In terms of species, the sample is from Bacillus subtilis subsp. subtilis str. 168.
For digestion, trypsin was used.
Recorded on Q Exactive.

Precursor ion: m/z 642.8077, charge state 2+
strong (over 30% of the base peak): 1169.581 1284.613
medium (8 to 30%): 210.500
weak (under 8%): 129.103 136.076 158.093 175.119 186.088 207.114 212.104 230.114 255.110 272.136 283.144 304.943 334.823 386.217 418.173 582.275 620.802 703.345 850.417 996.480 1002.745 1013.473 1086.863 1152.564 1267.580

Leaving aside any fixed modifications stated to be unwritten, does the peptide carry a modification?
No modification to report.

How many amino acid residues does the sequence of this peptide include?
Its length is 10 residues.

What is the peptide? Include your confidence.
DRYFTQNANR, firm, 99%

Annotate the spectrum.
136.076 imm Y, 158.093 y1-NH3, 175.119 y1, 255.110 b2-NH3, 272.136 b2, 418.173 b3-NH3, 582.275 b4, 703.345 y6, 850.417 y7, 1013.473 y8, 1152.564 y9-NH3, 1169.581 y9, 1284.613 parent

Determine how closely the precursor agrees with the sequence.
Calculated m/z 642.8076 implies an error of +0.1 ppm.

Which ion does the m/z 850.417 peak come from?
The peak at m/z 850.417 comes from y7, that is, the last 7 residues (FTQNANR), charge 1+.